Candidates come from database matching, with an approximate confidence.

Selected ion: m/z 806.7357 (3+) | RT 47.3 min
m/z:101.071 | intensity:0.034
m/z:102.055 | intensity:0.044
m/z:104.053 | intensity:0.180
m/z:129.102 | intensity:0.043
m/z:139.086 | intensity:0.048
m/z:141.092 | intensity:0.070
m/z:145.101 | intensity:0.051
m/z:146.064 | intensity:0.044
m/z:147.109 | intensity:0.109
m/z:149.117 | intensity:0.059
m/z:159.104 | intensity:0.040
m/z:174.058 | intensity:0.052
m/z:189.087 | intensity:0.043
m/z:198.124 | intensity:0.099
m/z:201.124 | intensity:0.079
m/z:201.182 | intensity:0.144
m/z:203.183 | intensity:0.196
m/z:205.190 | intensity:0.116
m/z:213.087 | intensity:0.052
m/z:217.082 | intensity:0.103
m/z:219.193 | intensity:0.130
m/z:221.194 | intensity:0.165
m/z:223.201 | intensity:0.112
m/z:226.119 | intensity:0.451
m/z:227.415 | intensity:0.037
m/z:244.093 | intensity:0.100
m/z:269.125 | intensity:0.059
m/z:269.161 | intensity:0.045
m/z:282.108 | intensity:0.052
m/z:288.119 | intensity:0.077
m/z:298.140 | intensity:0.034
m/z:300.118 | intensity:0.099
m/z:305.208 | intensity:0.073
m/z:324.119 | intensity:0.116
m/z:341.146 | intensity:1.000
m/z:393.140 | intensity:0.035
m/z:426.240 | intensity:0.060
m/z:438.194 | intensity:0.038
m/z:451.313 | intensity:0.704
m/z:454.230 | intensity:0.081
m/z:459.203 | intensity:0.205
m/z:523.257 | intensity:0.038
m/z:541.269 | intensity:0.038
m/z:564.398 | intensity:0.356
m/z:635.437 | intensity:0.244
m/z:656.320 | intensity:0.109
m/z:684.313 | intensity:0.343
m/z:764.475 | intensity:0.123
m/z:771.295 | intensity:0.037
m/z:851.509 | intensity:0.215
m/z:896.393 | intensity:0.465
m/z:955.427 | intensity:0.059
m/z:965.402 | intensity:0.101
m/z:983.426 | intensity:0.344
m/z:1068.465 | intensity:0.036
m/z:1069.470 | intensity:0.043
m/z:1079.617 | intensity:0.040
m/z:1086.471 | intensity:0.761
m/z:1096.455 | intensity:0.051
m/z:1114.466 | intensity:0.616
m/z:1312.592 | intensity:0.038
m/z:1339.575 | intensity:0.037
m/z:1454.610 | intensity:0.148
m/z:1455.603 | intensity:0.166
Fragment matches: 451.313: y1 +K(+304.21); 564.398: y2 +L; 635.437: y3 +A; 764.475: y4 +E; 851.509: y5 +S; 1079.617: y7 +DL; 174.058: b1 +(+42.01)-M; 459.203: b3 +ER; 684.313: b5 +PQ; 896.393: b7 +PD; 983.426: b8 +S; 1114.466: b9 +M; 1339.575: b11 +PQ; 1454.610: b12 +D; 965.402: b8-H2O; 1096.455: b9-H2O; 146.064: a1; 656.320: a5; 955.427: a8; 1086.471: a9; 189.087: SE-CO internal; 198.124: PQ-CO internal; 201.124: LS internal; 213.087: PD internal; 217.082: SE internal; 226.119: PQ internal; 244.093: QD internal; 282.108: PDS-H2O internal; 288.119: SEA internal; 300.118: PDS internal; 341.146: QPD internal; 454.230: PQDL internal; 101.071: imm Q; 102.055: imm E; 104.053: imm M; 1455.603: b12 13C
Best candidate: (+42.01)-MERPQPDSMPQDLSEALK(+304.21)
Confidence: 99%
Other candidates: none in contention
Chemical formula: C95[13C]7H168N27[15N]O35S2
Calculated mass: 2417.1874 Da
Precursor error: -0.9 ppm
Matched intensity: 79%
Bonds covered: 13 of 17
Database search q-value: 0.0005
Observed mass: 2417.185 Da

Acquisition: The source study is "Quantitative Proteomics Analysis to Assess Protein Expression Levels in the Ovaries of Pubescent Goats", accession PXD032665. The sample analysed here came from Capra hircus. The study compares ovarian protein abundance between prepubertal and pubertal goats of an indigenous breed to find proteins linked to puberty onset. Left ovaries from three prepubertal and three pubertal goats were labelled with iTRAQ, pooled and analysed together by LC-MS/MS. Conditions of this sample: strain: Anhui white goat; material: ovary; itraq mix: prepubertal and pubertal ovaries. The peptides result from digestion with trypsin. Instrument = Q Exactive HF.